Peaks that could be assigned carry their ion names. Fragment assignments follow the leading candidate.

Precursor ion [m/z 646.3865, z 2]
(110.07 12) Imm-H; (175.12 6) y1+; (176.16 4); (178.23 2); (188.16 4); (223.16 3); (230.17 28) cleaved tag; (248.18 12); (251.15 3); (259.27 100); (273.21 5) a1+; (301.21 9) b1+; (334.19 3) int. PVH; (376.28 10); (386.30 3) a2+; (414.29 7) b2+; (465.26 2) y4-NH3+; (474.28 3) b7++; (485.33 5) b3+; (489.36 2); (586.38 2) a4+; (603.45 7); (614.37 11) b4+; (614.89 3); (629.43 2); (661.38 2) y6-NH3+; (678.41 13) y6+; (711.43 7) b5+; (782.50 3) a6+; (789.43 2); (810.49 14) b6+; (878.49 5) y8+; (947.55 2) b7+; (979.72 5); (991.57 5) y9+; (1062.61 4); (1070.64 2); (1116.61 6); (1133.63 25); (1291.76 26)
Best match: [TMT6plex]-AIAEPVHIGR (almost certain)
Modifications: a TMT 6/10/11-plex tag on the N-terminus
Formula: C55[13C]4H99N16[15N]O15
Calculated mass: 1290.7611 Da
Bonds covered: 8 of 9
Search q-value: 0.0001
Source protein: Putative esterase ComA2 (yuxO, P14205)
Protein's organism: Bacillus subtilis

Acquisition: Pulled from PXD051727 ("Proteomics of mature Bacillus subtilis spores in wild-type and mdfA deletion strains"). This sample is of Bacillus subtilis PY79 origin. Sample conditions: strain: PY79; material: mature spores; extract: high pH reversed-phase peptide fraction; fraction: 4. The enzyme used for digestion was trypsin. Instrument: Orbitrap Fusion.